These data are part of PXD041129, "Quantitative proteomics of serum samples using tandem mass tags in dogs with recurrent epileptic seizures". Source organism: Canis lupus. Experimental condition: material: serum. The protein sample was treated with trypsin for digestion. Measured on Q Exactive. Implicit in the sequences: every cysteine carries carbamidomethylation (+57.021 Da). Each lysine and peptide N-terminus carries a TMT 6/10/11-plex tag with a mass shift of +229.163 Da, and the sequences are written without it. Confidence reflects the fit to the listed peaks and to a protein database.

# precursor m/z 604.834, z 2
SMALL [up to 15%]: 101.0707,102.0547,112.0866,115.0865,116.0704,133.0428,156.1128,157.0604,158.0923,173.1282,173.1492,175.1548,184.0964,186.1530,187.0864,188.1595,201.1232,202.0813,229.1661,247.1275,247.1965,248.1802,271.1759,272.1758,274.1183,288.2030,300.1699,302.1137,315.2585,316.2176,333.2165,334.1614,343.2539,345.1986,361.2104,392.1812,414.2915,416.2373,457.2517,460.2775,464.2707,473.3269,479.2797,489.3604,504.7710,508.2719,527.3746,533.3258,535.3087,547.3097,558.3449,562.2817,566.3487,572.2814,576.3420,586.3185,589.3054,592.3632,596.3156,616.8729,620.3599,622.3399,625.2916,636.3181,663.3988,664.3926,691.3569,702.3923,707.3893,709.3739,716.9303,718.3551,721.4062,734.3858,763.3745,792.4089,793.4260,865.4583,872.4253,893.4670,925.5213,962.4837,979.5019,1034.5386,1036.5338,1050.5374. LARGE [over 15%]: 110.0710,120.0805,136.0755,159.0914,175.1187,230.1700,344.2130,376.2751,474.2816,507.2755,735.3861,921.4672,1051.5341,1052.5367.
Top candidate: NYIDWIR
Estimated probability: 99%
Calculated monoisotopic mass: 1207.6552 Da; Intensity explained: 60%; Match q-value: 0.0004; Neutral mass: 1207.653 Da
Matched peaks: 112.0866 -> imm. R-NH3 | 136.0755 -> imm. Y | 158.0923 -> y1-NH3 | 159.0914 -> imm. W | 175.1187 -> y1 | 230.1700 -> tag ion | 271.1759 -> y2-NH3 | 272.1758 -> WI-CO internal | 274.1183 -> DW-CO internal | 288.2030 -> y2 | 300.1699 -> WI internal | 302.1137 -> DW internal | 316.2176 -> a1 | 344.2130 -> b1 | 392.1812 -> YID internal | 457.2517 -> y3-NH3 | 474.2816 -> y3 | 479.2797 -> a2 | 507.2755 -> b2 | 572.2814 -> y4-NH3 | 589.3054 -> y4 | 592.3632 -> a3 | 596.3156 -> prec-NH3++ | 620.3599 -> b3 | 702.3923 -> y5 | 707.3893 -> a4 | 718.3551 -> b4-NH3 | 735.3861 -> b4 | 865.4583 -> y6 | 893.4670 -> a5 | 921.4672 -> b5